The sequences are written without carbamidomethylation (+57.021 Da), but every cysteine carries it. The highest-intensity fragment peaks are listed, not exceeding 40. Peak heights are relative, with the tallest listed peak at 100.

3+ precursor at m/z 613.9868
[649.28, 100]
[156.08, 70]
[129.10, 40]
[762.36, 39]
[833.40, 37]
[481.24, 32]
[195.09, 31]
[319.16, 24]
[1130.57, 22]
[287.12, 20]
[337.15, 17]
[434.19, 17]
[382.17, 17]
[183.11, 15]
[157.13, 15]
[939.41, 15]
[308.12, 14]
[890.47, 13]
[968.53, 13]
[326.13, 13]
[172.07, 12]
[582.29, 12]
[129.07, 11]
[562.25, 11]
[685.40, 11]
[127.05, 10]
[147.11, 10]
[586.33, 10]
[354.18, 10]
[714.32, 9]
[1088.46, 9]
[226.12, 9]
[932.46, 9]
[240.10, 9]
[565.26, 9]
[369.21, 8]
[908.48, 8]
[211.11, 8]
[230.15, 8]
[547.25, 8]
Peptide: [Gln->pyro-Glu]-QVGNVTKPTVAISQDGDK
Certainty: confident
Alternatives: none close
Mods: cyclisation to pyroglutamate on the N-terminus | Theoretical neutral mass: 1838.9374 Da | Error: +0.6 ppm | Bond coverage: 13 of 17 | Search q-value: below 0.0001 | Protein's organism: Dicentrarchus labrax | Order not fixed by the main ion series: Q1-V2, G3-N4, P8-T9, G16-D17
Peaks accounted for: y1-H2O at 129.10, y1 at 147.11, int. GN at 172.07, a2 at 183.11, b2 at 211.11, int. TK at 230.15, y3 at 319.16, a4 at 354.18, int. PTVA at 369.21, b4 at 382.17, y4 at 434.19, b5 at 481.24, y5 at 562.25, b6-NH3 at 565.26, b6 at 582.29, y6 at 649.28, y7 at 762.36, y8 at 833.40, b9-H2O at 890.47, b9 at 908.48, y9 at 932.46, y11 at 1130.57

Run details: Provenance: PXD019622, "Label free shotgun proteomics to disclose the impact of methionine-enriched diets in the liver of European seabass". In terms of species, the sample is from Dicentrarchus labrax. European seabass juveniles were fed plant-based diets with four dietary methionine levels (0.77%, 1%, 1.36% and 1.66% w/w; 1% is the reference diet) for 85 days in triplicate tanks. Liver proteomes of three fish per tank (nine per diet) were compared by label-free shotgun proteomics to assess the hepatic response to methionine supplementation. Sample conditions: material: liver; time: 85 days of feeding. Cleaved with trypsin. The mass spectrometer used for acquisition was Q Exactive.